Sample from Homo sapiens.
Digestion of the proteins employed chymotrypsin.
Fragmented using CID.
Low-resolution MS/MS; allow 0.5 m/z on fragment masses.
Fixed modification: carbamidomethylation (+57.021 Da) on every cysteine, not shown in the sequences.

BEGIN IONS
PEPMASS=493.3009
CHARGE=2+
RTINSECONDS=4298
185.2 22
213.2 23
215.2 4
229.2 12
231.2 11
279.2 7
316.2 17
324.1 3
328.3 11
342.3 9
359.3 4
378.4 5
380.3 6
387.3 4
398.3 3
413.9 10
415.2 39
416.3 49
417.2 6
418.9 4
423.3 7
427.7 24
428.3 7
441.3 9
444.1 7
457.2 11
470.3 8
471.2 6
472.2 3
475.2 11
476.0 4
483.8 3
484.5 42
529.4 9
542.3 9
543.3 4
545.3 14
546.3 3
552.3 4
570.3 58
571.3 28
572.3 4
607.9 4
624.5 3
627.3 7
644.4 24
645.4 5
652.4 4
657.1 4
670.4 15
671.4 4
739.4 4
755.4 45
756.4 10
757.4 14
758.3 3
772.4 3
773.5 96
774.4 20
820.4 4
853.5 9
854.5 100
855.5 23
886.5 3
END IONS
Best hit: VIEDIGKVL
Match confidence: 0.99
Share of listed intensity explained: 66% | Bond coverage: 8 of 8 | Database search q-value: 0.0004 | Organism: Homo sapiens
Fragment matches:
231.2 → y2 +VL
359.3 → y3 +K
416.3 → y4 +G
529.4 → y5 +I
644.4 → y6 +D
773.5 → y7 +E
387.3 → y7^2
886.5 → y8 +I
213.2 → b2 +VI
342.3 → b3 +E
457.2 → b4 +D
570.3 → b5 +I
755.4 → b7 +GK
854.5 → b8 +V
398.3 → y4-H2O
324.1 → b3-H2O
552.3 → b5-H2O
185.2 → a2
542.3 → a5
484.5 → parent-H2O^2
417.2 → y4 isotope
571.3 → b5 isotope
645.4 → y6 isotope
774.4 → y7 isotope
855.5 → b8 isotope